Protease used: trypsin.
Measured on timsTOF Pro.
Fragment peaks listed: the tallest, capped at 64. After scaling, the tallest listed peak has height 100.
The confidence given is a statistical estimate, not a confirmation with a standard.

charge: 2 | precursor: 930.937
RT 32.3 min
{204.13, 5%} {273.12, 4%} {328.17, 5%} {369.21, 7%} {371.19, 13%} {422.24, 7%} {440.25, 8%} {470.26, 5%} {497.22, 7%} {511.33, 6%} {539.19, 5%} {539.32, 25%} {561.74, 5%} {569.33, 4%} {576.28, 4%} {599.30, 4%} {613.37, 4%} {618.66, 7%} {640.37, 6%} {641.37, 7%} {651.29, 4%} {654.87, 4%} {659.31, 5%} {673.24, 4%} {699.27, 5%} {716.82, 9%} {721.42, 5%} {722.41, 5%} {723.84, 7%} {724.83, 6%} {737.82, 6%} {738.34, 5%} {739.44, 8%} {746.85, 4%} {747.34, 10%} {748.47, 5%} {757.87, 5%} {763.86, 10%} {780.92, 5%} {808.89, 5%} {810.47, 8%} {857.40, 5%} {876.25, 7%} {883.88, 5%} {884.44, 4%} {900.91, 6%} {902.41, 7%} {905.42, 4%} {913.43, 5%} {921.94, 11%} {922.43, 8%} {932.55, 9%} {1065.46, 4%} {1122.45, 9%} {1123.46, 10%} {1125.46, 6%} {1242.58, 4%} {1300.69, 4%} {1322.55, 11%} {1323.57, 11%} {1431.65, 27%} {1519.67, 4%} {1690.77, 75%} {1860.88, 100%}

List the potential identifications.
GLPTAVTVAC[Carbamidomethyl]EDANTADR
Match confidence: 99%

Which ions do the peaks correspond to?
y5 = 576.28, y10 = 1122.45, y12 +TV = 1322.55, y14++ +AV = 746.85, y16 +PT = 1690.77, y17++ +L = 902.41, b4 = 369.21, b5 +A = 440.25, b6 +V = 539.32, b7 +T = 640.37, b8 +V = 739.44, b9 +A = 810.47, y2-NH3 = 273.12, y14-H2O++ = 737.82, y14-NH3++ = 738.34, b5-H2O = 422.24, b8-H2O = 721.42, precursor-H2O++ = 921.94, precursor-NH3++ = 922.43, precursor = 1860.88, PTAVT internal = 470.26, PTAVTV internal = 569.33, y10 iso1 = 1123.46

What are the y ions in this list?
y5, y10, y12, y14, y16 and y17.

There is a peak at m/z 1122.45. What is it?
m/z 1122.45 is labelled y10, which refers to the last 10 residues (ACEDANTADR), charge 1+.